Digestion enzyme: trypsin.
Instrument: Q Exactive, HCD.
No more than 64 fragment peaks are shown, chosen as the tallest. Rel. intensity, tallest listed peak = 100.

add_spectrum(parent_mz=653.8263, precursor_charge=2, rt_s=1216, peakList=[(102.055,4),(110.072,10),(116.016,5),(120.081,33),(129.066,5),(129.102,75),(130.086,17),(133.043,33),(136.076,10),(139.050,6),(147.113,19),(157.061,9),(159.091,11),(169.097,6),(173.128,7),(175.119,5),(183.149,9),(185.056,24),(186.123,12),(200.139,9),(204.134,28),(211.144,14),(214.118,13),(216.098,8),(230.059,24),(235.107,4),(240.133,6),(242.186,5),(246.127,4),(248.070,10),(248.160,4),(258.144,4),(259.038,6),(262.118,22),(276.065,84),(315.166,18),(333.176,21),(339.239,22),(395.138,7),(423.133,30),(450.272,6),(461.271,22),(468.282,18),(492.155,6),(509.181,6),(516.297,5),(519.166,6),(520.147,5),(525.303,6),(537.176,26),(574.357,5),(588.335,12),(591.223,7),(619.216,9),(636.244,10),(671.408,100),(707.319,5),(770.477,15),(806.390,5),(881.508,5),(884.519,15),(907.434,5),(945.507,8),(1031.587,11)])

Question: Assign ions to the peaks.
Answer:
y1 +K 147.113
y2 +G 204.134
y3 +E 333.176
y4 +K 461.271
y5 +L 574.357
y6 +P 671.408
y7 +V 770.477
y8 +N 884.519
y9 +F 1031.587
y9^2+ 516.297
b2 +C[+57.0215]D 276.065
b3 +F 423.133
b4 +N 537.176
b5 +V 636.244
y1-H2O 129.102
y1-NH3 130.086
y2-H2O 186.123
y3-H2O 315.166
b4-H2O 519.166
b4-NH3 520.147
b5-NH3 619.216
a1 133.043
a2 248.070
a3 395.138
a4 509.181
int PL-CO 183.149
int PL 211.144
int NV 214.118
int KE-H2O 240.133
int LK 242.186
int KE 258.144
int FN 262.118
int PLK 339.239
int PLKE 468.282
int PLKEG 525.303
immonium E 102.055
immonium F 120.081

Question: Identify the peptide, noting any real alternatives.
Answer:
1. C[+57.0215]DFNVPLKEGK, 0.99